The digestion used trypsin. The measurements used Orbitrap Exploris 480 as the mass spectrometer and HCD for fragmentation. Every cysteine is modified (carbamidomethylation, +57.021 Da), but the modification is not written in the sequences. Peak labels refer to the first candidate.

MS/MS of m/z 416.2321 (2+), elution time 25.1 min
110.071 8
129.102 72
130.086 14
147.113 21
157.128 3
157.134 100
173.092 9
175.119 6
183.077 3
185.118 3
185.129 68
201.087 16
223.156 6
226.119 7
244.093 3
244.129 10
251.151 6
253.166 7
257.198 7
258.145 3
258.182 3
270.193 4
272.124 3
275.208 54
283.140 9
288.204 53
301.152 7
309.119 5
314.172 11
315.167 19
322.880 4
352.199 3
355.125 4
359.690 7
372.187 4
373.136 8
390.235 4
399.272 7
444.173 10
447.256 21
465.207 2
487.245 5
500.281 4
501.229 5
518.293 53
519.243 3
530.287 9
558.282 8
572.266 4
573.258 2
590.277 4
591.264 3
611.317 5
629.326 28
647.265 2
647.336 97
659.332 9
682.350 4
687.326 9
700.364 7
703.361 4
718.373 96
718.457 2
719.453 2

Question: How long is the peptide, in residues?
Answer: Peptide length = 8 residues.

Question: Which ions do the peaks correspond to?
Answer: y1-H2O = 129.102, y1-NH3 = 130.086, y1 = 147.113, a2 = 157.134, internal AE-CO = 173.092, internal AE-H2O = 183.077, b2 = 185.129, internal AE = 201.087, internal AGD = 244.093, internal DK = 244.129, y2-H2O = 257.198, y2-NH3 = 258.182, internal AEA = 272.124, y2 = 275.208, internal GDK = 301.152, b3 = 314.172, y6-H2O^2 = 315.167, y7^2 = 359.690, internal AGDK = 372.187, internal EAGD = 373.136, y3 = 390.235, y4 = 447.256, y5-H2O = 500.281, y5 = 518.293, y6-H2O = 629.326, y6 = 647.336, y7-H2O = 700.364, y7 = 718.373

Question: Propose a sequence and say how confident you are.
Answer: LAEAGDKK
Confidence in the match: 0.99